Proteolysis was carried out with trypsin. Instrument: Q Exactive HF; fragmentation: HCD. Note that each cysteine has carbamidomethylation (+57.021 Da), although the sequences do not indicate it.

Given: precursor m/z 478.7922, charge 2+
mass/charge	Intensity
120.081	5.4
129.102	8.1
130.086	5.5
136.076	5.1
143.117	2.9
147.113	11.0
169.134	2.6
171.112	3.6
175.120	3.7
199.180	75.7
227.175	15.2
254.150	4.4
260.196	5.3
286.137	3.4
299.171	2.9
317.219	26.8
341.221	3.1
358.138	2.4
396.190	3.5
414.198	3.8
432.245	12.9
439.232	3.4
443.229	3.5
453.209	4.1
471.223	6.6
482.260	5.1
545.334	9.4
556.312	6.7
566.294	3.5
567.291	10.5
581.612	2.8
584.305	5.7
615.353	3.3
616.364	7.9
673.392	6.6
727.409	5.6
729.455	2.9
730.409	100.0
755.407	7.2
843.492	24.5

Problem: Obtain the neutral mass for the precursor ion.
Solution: It is 955.570 Da, since (m/z − 1.00728) × 2 gives that value.

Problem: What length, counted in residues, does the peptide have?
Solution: Peptide length = 10 residues.

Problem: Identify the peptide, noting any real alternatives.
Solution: LLGGALDGLK
Estimated confidence: 99%
Not ruled out: none

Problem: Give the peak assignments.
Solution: y1-18 129.102, y1-17 130.086, internal LG-28 143.117, y1 147.113, internal LG 171.112, a2 199.180, b2 227.175, y2 260.196, internal LDG 286.137, internal LGGA 299.171, y3 317.219, b4 341.221, y4 432.245, y5 545.334, y6 616.364, y7 673.392, y8 730.409, y9 843.492

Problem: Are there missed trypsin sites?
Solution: None.

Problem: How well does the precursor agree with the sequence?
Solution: The theoretical value, m/z 478.7924, yields a relative error of -0.4 ppm.

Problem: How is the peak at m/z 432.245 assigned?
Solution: That's y4 at m/z 432.245, in other words the last 4 residues (DGLK), charge 1+.

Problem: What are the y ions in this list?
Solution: y1, y2, y3, y4, y5, y6, y7, y8 and y9.